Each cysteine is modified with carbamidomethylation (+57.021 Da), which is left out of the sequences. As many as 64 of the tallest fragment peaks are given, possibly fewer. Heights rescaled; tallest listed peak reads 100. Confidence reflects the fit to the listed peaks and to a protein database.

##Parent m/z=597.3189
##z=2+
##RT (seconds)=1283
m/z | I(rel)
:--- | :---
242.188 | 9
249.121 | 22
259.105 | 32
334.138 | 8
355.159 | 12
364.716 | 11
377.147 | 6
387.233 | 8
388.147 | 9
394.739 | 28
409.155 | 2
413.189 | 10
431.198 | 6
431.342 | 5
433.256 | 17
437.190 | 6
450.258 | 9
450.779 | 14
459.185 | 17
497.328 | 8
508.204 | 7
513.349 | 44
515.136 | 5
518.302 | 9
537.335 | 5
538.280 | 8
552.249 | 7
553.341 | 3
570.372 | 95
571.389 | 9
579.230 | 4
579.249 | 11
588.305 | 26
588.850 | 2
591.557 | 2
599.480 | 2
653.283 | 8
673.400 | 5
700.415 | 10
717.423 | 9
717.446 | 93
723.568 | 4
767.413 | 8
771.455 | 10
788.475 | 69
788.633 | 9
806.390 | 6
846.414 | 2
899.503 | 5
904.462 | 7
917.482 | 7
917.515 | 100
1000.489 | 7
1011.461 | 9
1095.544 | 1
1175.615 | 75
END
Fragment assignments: y(4) at 513.349, y(5) +G at 570.372, y(6) +F at 717.446, y(7) +A at 788.475, y(7)++ at 394.739, y(8) +E at 917.515, y(5)-NH3 at 553.341, y(6)-NH3 at 700.415, y(7)-NH3 at 771.455, y(8)-H2O at 899.503, y(8)-H2O++ at 450.258, b(2)-H2O at 259.105, b(3)-H2O at 388.147, b(4)-H2O at 459.185, a(2) at 249.121, prec-H2O++ at 588.305
Suggested sequence: EFEAFGPIKR
Assignment confidence: confident
Error: -0.7 ppm
Intensity explained: 62%
Cleavages seen: 5 of 9
Neutral mass: 1192.623 Da
Order taken from the database: E1-F2, P7-R10

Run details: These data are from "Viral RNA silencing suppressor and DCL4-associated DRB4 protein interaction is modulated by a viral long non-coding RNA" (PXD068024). The biological material was derived from Nicotiana benthamiana. Agroinfiltrated leaves; biotin 200 µM for 6 h; RIPA lysis, desalting, streptavidin bead enrichment, on-bead trypsin digestion; nanoElute 2 with timsTOF Pro 2, DDA. Anti-Flag immunoprecipitation runs on Q Exactive Plus. Conditions of this sample: material: leaf; treatment: TurboID-EYFP-p14 (bait); extract: streptavidin enrichment of biotinylated proteins; dose: 200 µM biotin; time: 40 h post-infiltration plus 6 h biotin; method: timsTOF Pro 2, DDA. Digestion protease: trypsin.